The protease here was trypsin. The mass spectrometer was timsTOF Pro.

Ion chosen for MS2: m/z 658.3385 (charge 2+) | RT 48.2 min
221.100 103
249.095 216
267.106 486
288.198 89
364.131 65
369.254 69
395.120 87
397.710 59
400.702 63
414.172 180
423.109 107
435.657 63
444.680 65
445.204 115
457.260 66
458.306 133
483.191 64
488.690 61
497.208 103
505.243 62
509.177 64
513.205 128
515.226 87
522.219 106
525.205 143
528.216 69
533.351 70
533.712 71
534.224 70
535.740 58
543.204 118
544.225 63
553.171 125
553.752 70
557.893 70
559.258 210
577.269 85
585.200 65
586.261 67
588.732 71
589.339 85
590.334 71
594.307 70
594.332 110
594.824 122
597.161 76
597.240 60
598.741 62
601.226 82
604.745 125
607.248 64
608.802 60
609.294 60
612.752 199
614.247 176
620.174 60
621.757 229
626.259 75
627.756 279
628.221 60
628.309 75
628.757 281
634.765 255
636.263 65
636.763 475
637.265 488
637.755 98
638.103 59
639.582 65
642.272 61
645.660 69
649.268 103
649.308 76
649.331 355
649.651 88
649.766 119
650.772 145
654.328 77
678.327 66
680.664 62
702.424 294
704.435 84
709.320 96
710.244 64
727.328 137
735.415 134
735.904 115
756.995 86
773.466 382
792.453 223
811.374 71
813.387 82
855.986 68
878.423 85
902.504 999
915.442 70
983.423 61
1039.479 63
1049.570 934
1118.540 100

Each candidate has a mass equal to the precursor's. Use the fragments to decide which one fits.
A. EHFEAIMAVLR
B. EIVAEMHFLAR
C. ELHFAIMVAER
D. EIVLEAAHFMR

Choose A, EHFEAIMAVLR. Ion types: b and y; matched: 11 for A, 0 for B, 0 for C and 0 for D.

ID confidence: 0.99
Peaks accounted for: {"y_2": 288.198, "y_4": 458.306, "y_5": 589.339, "y_6": 702.424, "y_7": 773.466, "y_8": 902.504, "y_9": 1049.570, "b_2": 267.106, "b_3": 414.172, "b_4": 543.204, "b_5": 614.247, "b_6": 727.328, "y_3-H2O": 369.254, "b_2-H2O": 249.095, "b_4-H2O": 525.205, "b_6-H2O": 709.320, "precursor-H2O^2": 649.331, "int. EAIM": 445.204}